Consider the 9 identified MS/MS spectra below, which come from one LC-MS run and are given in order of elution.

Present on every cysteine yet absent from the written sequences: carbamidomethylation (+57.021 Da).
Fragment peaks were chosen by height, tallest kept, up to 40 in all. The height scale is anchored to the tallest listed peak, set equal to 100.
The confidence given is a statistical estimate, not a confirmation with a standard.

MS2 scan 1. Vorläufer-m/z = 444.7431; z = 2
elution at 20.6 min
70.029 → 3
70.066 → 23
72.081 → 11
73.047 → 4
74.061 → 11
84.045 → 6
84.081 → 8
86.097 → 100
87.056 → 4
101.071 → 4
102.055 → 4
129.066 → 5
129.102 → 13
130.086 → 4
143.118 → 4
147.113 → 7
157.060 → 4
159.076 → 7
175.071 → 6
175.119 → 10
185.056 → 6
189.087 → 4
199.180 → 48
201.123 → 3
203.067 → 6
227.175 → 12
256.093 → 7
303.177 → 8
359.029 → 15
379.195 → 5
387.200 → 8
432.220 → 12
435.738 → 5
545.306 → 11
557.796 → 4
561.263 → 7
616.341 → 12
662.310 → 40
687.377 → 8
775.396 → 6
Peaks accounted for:
y1 +R 175.119
y2 +Q 303.177
y3 +E 432.220
y4 +E 561.263
y5 +T 662.310
y6 +L 775.396
b2 +LL 227.175
y6-H2O^2+ 379.195
a2 199.180
precursor-H2O^2+ 435.738
immonium T 74.061
immonium E-H2O 84.045
immonium L/I 86.097
immonium Q 101.071
immonium E 102.055
Top hit: LLTEEQR
Chance of being right: 99%
Modifications: none | Elemental formula: C37H65N11O14 | Bonds covered: 6 of 6 | Observed mass: 887.472 Da

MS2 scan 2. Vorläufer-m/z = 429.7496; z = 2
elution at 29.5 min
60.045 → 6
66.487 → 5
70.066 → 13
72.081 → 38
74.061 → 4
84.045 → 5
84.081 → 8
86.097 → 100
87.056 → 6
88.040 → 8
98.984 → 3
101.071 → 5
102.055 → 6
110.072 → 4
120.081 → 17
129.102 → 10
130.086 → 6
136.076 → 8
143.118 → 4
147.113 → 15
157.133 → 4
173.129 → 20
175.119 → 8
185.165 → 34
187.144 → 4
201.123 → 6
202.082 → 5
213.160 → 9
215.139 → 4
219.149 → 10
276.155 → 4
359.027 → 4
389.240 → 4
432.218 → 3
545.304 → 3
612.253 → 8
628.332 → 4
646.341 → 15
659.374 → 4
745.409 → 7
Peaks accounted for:
y1 +K 147.113
y2 +E 276.155
y3 +L 389.240
y5 +EQ 646.341
y6 +V 745.409
b2 +LV 213.160
y1-H2O 129.102
y1-NH3 130.086
y5-H2O 628.332
a2 185.165
immonium V 72.081
immonium E-H2O 84.045
immonium K-NH3 84.081
immonium L/I 86.097
immonium Q 101.071
immonium E 102.055
Top hit: LVEQLEK
Chance of being right: 99%
Modifications: none | Elemental formula: C38H67N9O13 | Bonds covered: 5 of 6 | Observed mass: 857.485 Da

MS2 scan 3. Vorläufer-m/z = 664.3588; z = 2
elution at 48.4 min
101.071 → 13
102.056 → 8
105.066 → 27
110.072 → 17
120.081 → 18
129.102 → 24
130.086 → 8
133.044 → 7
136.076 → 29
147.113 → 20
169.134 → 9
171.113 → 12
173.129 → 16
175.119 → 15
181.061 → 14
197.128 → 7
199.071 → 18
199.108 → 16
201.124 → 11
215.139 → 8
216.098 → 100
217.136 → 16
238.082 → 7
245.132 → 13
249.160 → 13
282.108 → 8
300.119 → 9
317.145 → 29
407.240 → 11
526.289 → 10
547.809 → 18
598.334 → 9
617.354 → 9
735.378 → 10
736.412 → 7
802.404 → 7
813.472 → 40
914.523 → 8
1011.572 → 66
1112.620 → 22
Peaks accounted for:
y1 +K 147.113
y5 617.354
y7 +PV 813.472
y7^2+ 407.240
y8 +T 914.523
y9 +P 1011.572
y10 +T 1112.620
b2 +SQ 216.098
b3 +T 317.145
y1-H2O 129.102
y1-NH3 130.086
y10-H2O^2+ 547.809
b2-NH3 199.071
b3-NH3 300.119
internal-PV-CO 169.134
internal-TP-CO 171.113
internal-PV 197.128
internal-TP 199.108
immonium Q 101.071
immonium E 102.056
Top hit: SQTPTPVLEVEK
Chance of being right: 99%
Modifications: none | Elemental formula: C58H98N14O21 | Bonds covered: 6 of 11 | Observed mass: 1326.703 Da

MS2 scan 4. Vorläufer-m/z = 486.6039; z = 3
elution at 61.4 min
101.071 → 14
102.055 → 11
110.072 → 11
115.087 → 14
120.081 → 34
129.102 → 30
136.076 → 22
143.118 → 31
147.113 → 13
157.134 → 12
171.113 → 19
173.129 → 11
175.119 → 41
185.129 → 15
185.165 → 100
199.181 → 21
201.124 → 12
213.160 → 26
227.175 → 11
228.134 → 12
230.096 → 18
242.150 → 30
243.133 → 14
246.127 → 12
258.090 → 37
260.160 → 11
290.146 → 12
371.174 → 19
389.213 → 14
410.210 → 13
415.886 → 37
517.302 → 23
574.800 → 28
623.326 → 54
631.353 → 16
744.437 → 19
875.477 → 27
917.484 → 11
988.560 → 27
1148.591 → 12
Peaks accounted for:
y1 +R 175.119
y2 +D 290.146
y3 +V 389.213
y5 +NK 631.353
y6 +L 744.437
y7 +M 875.477
y8 +L 988.560
y9 +C 1148.591
y9^2+ 574.800
y10^2+ +P 623.326
y10^3+ 415.886
b2 +VI 213.160
a2 185.165
internal-LN 228.134
internal-PC-CO 230.096
internal-PC 258.090
internal-IPC 371.174
Top hit: VIPCLMLNKVDR
Chance of being right: 99%
Modifications: only the fixed ones | Elemental formula: C63H112N18O17S2 | Bonds covered: 9 of 11 | Observed mass: 1456.790 Da

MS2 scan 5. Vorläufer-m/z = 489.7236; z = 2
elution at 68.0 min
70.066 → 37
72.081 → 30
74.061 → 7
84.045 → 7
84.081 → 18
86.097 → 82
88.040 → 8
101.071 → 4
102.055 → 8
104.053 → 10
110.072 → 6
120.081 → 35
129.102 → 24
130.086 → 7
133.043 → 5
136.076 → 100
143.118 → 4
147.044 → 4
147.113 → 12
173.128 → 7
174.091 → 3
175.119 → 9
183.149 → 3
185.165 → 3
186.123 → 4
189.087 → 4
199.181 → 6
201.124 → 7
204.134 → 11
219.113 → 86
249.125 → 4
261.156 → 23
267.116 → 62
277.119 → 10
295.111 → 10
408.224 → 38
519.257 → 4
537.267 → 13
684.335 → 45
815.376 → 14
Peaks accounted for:
y1 +K 147.113
y2 +G 204.134
y3 +G 261.156
y4 +F 408.224
y5 +E 537.267
y6 +F 684.335
y7 +M 815.376
b2 +YM 295.111
y1-H2O 129.102
y1-NH3 130.086
y2-H2O 186.123
y5-H2O 519.257
a2 267.116
internal-FE-CO 249.125
internal-FE 277.119
immonium E-H2O 84.045
immonium K-NH3 84.081
immonium E 102.055
immonium M 104.053
immonium F 120.081
immonium Y 136.076
Top hit: YMFEFGGK
Chance of being right: 99%
Modifications: none | Elemental formula: C47H63N9O12S | Bonds covered: 7 of 7 | Observed mass: 977.433 Da

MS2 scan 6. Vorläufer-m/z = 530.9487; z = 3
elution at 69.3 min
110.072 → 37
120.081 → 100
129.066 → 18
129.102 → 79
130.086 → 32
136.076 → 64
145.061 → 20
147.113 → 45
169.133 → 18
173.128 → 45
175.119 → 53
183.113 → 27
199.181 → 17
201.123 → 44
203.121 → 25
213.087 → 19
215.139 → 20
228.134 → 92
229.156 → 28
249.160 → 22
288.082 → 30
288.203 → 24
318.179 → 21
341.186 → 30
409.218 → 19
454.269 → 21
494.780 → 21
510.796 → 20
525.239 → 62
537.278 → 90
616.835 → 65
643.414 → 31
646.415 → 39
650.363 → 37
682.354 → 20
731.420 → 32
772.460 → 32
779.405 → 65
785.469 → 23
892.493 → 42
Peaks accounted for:
y1 +R 175.119
y3 +FS 409.218
y5 +GA 537.278
y6 +I 650.363
y7 +E 779.405
y8 +I 892.493
y9^2+ +K 510.796
y11^2+ +PD 616.835
y12^2+ +M 682.354
b2 +GA 129.066
b3 +V 228.134
internal-PD 213.087
internal-PDKI 454.269
immonium F 120.081
Top hit: GAVMPDKIEIGAFSR
Chance of being right: 99%
Modifications: none | Elemental formula: C70H115N19O21S | Bonds covered: 10 of 14 | Observed mass: 1589.824 Da

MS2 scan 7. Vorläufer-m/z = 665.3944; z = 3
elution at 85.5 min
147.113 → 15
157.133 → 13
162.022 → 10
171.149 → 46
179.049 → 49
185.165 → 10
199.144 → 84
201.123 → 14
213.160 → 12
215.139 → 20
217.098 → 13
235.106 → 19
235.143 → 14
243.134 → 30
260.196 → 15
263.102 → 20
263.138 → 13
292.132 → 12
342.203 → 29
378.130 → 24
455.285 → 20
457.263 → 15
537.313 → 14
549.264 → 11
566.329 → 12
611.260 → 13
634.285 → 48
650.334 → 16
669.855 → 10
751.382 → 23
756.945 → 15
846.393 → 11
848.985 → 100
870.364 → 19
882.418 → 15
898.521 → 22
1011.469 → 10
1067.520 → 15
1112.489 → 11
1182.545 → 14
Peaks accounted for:
y1 +K 147.113
y2 +I 260.196
y13^2+ 756.945
y15^2+ +PS 848.985
y15^3+ 566.329
y16^2+ +V 898.521
b2 +VV 199.144
a2 171.149
internal-EIV 342.203
internal-LEIV 455.285
Top hit: VVVPSPRPLEIVEYGVIK
Chance of being right: 90%
Modifications: none | Elemental formula: C94H156N22O25 | Bonds covered: 5 of 17 | Observed mass: 1993.161 Da

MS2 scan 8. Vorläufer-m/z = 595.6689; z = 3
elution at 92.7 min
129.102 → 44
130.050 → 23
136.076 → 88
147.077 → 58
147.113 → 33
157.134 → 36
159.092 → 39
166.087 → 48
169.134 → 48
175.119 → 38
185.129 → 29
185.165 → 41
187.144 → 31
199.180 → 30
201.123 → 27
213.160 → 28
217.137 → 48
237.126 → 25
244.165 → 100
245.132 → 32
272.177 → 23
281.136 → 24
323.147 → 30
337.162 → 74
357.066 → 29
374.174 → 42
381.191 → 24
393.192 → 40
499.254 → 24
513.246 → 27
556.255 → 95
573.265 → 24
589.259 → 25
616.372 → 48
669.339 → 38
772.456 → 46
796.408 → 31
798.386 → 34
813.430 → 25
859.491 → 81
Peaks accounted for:
y1 +K 147.113
y2 +P 244.165
y6 616.372
y8 +GV 772.456
y9 +S 859.491
b7 813.430
y1-H2O 129.102
b7-NH3 796.408
a2 272.177
immonium W 159.092
Top hit: WLNTVQALSGVSSVVPK
Chance of being right: 90%
Modifications: none | Elemental formula: C81H133N21O24 | Bonds covered: 6 of 16 | Observed mass: 1783.985 Da

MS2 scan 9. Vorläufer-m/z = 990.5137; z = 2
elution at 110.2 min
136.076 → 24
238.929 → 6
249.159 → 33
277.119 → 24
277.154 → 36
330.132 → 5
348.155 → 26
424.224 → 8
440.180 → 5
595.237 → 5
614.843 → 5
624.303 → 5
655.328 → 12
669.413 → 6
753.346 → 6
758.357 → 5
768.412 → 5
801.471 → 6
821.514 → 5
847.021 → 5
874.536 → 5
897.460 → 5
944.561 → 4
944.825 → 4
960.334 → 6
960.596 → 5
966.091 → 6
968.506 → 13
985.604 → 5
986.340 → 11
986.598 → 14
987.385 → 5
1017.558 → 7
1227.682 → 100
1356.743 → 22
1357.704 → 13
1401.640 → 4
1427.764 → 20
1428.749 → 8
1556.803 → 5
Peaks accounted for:
y7 801.471
y9 +SE 1017.558
y11 +PI 1227.682
y12 +E 1356.743
y13 +A 1427.764
y14 +E 1556.803
b2 +LY 277.154
b3 +F 424.224
b5 +EA 624.303
b6 +E 753.346
a2 249.159
internal-FE 277.119
internal-EAE 330.132
internal-FEA 348.155
internal-YFE 440.180
internal-PISEEV 655.328
immonium Y 136.076
Top hit: LYFEAEPISEEVIEAIK
Chance of being right: 90%
Modifications: none | Elemental formula: C92H142N18O30 | Bonds covered: 7 of 16 | Observed mass: 1979.013 Da

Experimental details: The sample was obtained from Giardia lamblia ATCC 50803. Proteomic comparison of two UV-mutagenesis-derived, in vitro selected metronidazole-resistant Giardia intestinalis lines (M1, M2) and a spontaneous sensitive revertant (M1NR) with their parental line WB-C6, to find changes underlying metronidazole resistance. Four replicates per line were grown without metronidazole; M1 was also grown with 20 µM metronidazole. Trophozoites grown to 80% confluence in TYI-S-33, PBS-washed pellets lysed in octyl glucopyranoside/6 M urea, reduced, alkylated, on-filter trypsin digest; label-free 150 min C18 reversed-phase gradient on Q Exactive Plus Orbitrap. Conditions of this sample: material: trophozoite cells; medium: TYI-S-33; strain: WB-C6; genotype: parental, metronidazole sensitive. Peptides were produced with trypsin as the protease. Which instrument and fragmentation? Q Exactive Plus and HCD.